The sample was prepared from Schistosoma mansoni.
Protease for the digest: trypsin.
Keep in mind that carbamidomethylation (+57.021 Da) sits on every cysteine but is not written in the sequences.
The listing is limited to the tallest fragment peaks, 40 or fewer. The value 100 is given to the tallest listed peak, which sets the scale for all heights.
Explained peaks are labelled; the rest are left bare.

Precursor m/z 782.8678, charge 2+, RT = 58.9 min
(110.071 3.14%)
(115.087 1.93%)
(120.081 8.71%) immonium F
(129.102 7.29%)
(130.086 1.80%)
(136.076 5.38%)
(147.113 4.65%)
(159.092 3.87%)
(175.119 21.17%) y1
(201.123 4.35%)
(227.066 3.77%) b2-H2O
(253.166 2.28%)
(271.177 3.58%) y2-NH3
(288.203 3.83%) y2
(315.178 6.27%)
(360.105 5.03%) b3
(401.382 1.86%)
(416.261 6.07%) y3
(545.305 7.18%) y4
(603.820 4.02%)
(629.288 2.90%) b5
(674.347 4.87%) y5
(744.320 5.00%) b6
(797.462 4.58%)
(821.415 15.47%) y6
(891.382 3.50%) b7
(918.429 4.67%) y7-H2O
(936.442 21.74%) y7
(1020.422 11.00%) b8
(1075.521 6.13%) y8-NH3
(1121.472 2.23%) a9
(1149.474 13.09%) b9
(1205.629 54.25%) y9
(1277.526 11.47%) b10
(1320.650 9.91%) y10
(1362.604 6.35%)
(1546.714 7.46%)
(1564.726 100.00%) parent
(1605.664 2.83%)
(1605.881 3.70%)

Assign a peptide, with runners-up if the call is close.
[Acetyl]-SDDLRDFEEQIR (prob. 99%)